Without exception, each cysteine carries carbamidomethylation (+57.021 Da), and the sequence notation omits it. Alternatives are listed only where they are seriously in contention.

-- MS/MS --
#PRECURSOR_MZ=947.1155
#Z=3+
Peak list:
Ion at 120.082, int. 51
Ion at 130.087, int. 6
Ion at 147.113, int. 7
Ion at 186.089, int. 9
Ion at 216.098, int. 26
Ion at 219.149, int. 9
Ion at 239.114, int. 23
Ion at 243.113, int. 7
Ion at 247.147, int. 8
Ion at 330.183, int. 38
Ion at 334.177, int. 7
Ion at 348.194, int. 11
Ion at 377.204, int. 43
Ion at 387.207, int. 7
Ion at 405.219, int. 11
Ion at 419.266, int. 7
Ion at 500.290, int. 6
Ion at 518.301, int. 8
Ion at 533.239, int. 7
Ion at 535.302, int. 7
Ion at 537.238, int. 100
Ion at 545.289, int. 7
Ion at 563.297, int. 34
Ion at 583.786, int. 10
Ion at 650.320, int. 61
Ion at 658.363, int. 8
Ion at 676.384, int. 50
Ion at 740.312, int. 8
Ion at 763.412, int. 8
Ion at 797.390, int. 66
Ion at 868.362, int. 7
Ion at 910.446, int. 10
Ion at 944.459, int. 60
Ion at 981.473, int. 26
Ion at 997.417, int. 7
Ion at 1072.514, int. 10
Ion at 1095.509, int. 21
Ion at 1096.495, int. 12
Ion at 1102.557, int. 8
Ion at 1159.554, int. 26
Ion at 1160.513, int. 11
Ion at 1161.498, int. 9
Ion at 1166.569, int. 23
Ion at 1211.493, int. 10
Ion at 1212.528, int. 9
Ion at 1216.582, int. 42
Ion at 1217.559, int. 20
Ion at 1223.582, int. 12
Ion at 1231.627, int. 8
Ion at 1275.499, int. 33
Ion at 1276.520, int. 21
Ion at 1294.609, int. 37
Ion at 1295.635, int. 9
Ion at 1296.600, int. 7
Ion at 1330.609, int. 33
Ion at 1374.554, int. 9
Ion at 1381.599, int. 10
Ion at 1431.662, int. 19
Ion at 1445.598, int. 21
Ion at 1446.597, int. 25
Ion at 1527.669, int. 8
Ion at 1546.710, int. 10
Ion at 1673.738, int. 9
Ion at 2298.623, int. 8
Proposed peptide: HTGPGILSM[Oxidation]ANAGANTNGSQFFICTEK (99%)
Modified residues: oxidation on M9 | Formula: C120H187N35O41S2 | Mass error: +6.4 ppm | Protein match: Peptidyl-prolyl cis-trans isomerase CYP19-1 (CYP19-1, Q38900) | Position in protein: 100-126 | Order taken from the database: H1-T2, G3-I6, T25-E26
Identified fragments: y4+ 537.238, y6+ 797.390, y5+ 650.320, y7+ 944.459, immonium F 120.082, b7+ 676.384, y3+ 377.204, y10+ 1216.582, b14+ 1294.609, b6+ 563.297, y11+ 1330.609, y9+ 1159.554, b10+ 981.473, int. NT 216.098, b12+ 1166.569, b2+ 239.114, b11+ 1095.509, y12+ 1431.662, b13+ 1223.582, b12++ 583.786, y8+ 1072.514, b9+ 910.446, int. AN 186.089, y15+ 1673.738, b8+ 763.412, y13-H2O+ 1527.669, b7-H2O+ 658.363, b6-H2O+ 545.289, a6+ 535.302, y1+ 147.113, y1-NH3+ 130.087

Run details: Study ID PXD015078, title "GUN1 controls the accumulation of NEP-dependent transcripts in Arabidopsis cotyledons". Organism of origin: Arabidopsis thaliana. The sample: strain: Col-0; genotype: wild type; material: seedlings (cotyledons); treatment: lincomycin; time: 6 days after sowing; extract: soluble protein fraction. The peptides result from digestion with trypsin. The mass spectrometer was Q Exactive.